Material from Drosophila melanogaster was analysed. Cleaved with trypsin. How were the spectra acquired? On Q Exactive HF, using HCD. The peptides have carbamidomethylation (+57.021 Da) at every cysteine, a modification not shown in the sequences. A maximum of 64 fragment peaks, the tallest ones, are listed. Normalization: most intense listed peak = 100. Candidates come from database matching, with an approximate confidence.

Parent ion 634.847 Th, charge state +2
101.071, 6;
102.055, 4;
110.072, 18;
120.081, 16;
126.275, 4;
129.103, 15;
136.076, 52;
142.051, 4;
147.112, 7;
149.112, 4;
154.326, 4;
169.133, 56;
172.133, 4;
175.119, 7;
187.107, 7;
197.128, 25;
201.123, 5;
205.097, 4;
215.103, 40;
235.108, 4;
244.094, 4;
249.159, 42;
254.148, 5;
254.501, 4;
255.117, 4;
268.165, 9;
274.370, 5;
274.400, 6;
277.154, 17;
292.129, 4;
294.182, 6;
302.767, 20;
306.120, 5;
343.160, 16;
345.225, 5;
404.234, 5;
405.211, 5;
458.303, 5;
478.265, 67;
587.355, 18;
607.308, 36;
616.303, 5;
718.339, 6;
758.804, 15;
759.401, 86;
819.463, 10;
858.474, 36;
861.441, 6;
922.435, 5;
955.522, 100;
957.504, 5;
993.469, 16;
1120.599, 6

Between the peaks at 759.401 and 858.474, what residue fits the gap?
The spacing comes out at 99.073. That corresponds to valine (V), residue mass 99.068.

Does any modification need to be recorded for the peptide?
None to report.

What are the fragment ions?
175.119 -> y(1) +R, 345.225 -> y(3) +LG, 587.355 -> y(5) +EL, 759.401 -> y(7) +GD, 858.474 -> y(8) +V, 955.522 -> y(9) +P, 478.265 -> y(9) 2+, 215.103 -> b(2) +VD, 187.107 -> a(2), 169.133 -> int. VP-CO, 197.128 -> int. VP, 254.148 -> int. PVG, 102.055 -> E immonium

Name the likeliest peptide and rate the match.
- VDVPVGDELLGR [high, 99%]

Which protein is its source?
ATP synthase subunit alpha, mitochondrial (blw, P35381), residues 137 to 148.

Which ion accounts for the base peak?
For m/z 955.522, the assignment is y(9): the last 9 residues (PVGDELLGR), charge 1+.